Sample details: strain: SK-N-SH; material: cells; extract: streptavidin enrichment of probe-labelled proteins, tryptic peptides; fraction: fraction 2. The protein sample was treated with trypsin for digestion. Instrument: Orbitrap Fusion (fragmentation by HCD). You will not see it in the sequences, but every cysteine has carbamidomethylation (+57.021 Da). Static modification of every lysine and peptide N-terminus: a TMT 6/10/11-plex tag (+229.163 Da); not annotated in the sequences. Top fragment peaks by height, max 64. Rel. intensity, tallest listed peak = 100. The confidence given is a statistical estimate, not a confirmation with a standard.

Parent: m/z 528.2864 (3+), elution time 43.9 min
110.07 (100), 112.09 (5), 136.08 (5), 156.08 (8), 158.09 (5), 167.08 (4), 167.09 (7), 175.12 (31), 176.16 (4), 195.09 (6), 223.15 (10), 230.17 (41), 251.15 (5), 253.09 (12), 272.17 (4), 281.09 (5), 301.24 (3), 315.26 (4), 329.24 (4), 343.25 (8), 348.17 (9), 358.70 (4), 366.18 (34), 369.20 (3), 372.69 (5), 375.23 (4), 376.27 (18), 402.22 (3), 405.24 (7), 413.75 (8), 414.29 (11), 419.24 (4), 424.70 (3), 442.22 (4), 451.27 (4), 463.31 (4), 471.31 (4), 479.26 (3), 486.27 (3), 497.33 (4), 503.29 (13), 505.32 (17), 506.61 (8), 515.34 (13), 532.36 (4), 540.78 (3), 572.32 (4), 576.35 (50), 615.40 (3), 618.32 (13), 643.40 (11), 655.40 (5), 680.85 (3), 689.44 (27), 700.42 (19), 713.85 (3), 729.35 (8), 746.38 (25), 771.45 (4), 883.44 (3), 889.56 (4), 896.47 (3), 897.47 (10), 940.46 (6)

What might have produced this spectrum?
IATQGHQDQSIR
ID confidence: 0.99
Not ruled out: none found

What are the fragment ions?
immonium H 110.07
immonium R-NH3 112.09
y1-NH3 158.09
int GH-CO 167.09
y1 175.12
int GH 195.09
cleaved tag 230.17
a1 315.26
b1 343.25
y3 375.23
b2 414.29
b6++ 419.24
y7++ 442.22
y4-NH3 486.27
b3-H2O 497.33
y4 503.29
b3 515.34
b8++ 540.78
a4 615.40
y5 618.32
b4 643.40
b5 700.42
y6-NH3 729.35
y6 746.38
y7 883.44
y8 940.46